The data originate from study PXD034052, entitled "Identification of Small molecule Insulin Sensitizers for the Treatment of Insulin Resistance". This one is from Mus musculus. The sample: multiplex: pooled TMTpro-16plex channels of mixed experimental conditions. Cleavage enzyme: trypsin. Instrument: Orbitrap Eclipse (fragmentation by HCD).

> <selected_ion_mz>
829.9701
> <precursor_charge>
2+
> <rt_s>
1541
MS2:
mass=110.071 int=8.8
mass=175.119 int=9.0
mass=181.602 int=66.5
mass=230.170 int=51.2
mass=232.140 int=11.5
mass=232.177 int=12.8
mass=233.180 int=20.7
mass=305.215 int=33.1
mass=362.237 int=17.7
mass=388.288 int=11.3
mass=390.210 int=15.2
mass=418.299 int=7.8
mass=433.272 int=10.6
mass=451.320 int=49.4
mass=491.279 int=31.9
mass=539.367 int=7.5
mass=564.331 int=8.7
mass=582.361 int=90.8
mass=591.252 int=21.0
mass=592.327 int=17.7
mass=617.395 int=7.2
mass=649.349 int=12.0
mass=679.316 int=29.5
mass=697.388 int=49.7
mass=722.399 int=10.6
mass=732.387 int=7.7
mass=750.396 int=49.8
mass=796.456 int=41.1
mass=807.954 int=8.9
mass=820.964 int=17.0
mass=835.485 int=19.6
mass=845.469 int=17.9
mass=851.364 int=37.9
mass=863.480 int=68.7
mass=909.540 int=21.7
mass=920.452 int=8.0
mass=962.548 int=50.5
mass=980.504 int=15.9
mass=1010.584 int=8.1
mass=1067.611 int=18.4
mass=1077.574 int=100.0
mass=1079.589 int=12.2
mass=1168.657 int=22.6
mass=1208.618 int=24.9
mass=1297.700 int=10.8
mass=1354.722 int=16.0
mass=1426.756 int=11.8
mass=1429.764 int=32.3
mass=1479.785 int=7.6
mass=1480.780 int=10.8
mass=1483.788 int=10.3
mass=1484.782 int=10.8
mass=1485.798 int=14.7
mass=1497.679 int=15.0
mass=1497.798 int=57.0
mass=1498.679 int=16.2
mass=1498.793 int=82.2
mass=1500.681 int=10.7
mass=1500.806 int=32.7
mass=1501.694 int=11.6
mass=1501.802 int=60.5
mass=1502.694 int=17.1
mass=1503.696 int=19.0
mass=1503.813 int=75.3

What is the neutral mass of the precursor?
With 1.00728 as the proton mass, (m/z − 1.00728) × 2 = 1657.926 Da.

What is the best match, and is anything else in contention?
[TMTpro]-GETGTLVDMK[TMTpro], probability 99%

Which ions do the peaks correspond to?
305.215: whole tag
362.237: b1
451.320: y1
491.279: b2
564.331: a3
582.361: y2
592.327: b3
649.349: b4
697.388: y3
722.399: a5
732.387: b5-H2O
750.396: b5
796.456: y4
820.964: precursor-H2O^2
835.485: a6
845.469: b6-H2O
863.480: b6
909.540: y5
962.548: b7
1010.584: y6
1067.611: y7
1077.574: b8
1168.657: y8
1208.618: b9
1297.700: y9

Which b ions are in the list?
b1, b2, b3, b4, b5, b6, b7, b8 and b9.

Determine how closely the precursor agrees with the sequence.
The error is +3.0 ppm relative to the theoretical m/z of 829.9676.